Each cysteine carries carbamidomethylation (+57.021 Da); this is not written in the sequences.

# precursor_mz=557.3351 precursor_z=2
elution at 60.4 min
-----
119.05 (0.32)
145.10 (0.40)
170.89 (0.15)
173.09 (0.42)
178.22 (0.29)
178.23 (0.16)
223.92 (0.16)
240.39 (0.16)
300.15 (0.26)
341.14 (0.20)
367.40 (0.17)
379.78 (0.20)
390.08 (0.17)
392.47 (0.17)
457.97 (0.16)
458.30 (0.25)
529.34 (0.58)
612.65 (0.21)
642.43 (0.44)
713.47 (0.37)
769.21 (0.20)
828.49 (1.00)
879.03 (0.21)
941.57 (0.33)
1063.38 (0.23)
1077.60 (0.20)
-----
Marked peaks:
m/z 828.49: y8
m/z 529.34: y5
m/z 642.43: y6
m/z 173.09: b2
m/z 145.10: a2
m/z 713.47: y7
m/z 941.57: y9
m/z 300.15: internal AID
m/z 458.30: y4
Proposed peptide: TAIDALAAVLR (0.99)
Modifications: none; Formula: C49H88N14O15; Calculated monoisotopic mass: 1112.6554 Da; Precursor error: +0.3 ppm; Protein match: Carboxypeptidase DacB (dacB, A0R596); Species: Mycolicibacterium smegmatis

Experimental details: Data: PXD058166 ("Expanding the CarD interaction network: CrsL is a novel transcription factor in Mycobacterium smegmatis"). Derived from Mycolicibacterium smegmatis. Digest: trypsin. Fragmentation was carried out by HCD, with Orbitrap Fusion Lumos as the instrument.